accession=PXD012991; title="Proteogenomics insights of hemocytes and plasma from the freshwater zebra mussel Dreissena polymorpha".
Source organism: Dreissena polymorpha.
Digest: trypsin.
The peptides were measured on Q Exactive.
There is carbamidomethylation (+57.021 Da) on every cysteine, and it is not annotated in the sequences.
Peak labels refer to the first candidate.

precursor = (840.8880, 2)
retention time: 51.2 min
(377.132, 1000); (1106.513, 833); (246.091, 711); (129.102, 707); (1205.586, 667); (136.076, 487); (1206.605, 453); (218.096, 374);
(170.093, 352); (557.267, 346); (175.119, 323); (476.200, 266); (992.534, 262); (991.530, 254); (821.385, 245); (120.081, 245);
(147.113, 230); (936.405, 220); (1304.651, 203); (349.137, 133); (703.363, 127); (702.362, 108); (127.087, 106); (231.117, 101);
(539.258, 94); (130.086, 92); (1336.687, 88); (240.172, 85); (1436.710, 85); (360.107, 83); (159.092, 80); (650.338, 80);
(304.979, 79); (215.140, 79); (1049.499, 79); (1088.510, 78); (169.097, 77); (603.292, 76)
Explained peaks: 129.102 -> y1-H2O, 130.086 -> y1-NH3, 136.076 -> imm(Y), 147.113 -> y1, 218.096 -> a2, 231.117 -> internal MV, 246.091 -> b2, 349.137 -> a3, 360.107 -> b3-NH3, 377.132 -> b3, 476.200 -> b4, 539.258 -> y5-H2O, 557.267 -> y5, 603.292 -> y11(2+), 821.385 -> y7, 936.405 -> y8, 1049.499 -> y9, 1088.510 -> y10-H2O, 1106.513 -> y10, 1205.586 -> y11, 1304.651 -> y12
Rank 1: NMMVVGIDTYHDSAK
Assignment confidence: secure, 99%
Modified residues: none
Formula: C71H113N19O24S2
Precursor mass error: -2.0 ppm
Explained intensity: 71%
Bond coverage: 9 of 14
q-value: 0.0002
From protein: Piwi (DPMN_150059, A0A9D4J1P3)
Protein positions: 692-706
Species: Dreissena polymorpha
Residues the ladder does not order: N1-M2, T9-Y10, H11-A14